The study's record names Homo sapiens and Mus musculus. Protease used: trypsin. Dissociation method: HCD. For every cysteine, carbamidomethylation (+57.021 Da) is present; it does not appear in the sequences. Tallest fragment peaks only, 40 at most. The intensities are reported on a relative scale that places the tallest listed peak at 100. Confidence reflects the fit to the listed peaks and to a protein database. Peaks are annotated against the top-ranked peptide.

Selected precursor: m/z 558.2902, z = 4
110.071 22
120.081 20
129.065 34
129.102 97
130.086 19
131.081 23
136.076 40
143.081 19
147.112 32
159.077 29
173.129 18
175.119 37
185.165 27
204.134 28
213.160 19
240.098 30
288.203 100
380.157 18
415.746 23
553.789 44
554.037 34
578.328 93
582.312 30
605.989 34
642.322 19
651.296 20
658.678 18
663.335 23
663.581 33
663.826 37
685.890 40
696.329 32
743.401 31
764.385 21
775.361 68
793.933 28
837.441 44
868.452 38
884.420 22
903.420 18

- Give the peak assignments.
  131.08 is SA-CO internal | 143.08 is AA internal | 159.08 is SA internal | 175.12 is y1 | 240.10 is b2-NH3 | 288.20 is y2 | 415.75 is y7++ | 553.79 is p-H2O++++ | 554.04 is p-NH3++++ | 578.33 is y10++ | 582.31 is y16+++ | 605.99 is y17+++ | 658.68 is y19+++ | 685.89 is y12++ | 743.40 is y13++ | 793.93 is y14++ | 837.44 is y15++

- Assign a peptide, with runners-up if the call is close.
  - QQSAAASTDSKPIDASRLDLR - 99%

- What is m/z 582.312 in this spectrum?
  m/z 582.312 = y16+++; the last 16 residues (ASTDSKPIDASRLDLR), charge 3+.